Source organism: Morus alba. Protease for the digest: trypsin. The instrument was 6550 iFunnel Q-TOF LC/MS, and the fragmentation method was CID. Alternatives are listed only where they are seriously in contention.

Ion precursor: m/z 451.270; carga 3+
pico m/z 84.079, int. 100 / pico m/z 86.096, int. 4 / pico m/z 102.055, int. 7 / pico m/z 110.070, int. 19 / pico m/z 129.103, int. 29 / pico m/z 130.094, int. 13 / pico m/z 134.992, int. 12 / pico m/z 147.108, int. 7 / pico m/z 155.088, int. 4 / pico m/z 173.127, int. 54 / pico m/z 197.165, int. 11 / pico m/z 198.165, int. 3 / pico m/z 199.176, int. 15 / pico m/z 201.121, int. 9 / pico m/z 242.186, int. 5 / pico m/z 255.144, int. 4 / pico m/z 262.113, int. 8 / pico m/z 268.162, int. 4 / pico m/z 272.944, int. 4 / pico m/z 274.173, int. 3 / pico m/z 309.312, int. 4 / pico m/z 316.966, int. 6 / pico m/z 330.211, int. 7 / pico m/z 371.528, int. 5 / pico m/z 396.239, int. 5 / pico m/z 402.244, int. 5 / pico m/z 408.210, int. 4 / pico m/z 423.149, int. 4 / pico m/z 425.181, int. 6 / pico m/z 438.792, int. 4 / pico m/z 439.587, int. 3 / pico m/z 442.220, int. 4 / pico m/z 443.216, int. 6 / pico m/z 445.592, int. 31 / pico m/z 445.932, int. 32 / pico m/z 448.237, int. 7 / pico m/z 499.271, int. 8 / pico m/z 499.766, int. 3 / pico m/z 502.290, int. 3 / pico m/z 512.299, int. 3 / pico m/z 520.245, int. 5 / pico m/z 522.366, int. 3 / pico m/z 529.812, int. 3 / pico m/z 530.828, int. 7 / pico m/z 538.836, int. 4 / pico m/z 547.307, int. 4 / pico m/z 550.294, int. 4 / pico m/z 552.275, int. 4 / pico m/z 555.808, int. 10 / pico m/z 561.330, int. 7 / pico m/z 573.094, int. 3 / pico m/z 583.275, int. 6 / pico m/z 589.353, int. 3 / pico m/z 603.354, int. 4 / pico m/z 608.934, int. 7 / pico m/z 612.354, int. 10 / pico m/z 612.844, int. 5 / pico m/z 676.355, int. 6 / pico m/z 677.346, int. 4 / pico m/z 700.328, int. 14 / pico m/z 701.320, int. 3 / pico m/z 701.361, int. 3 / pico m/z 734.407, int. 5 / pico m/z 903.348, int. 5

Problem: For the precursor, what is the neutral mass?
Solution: 1350.788 Da = 3 × (m/z − 1.00728).

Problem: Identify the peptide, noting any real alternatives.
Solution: KLILAHDIATEK [99%]

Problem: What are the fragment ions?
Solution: imm. L/I 86.096; imm. E 102.055; imm. H 110.070; y1-H2O 129.103; b2 242.186; b6-NH3++ 330.211; b7++ 396.239; prec-NH3+++ 445.592; y4 448.237; y9++ 499.271; b5-NH3 522.366; b10-H2O++ 529.812; b10++ 538.836; y10-NH3++ 547.307; y10++ 555.808; y5 561.330; b11++ 603.354; y11++ 612.354; y6 676.355

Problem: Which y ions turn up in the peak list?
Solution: y4, y5, y6, y9, y10 and y11.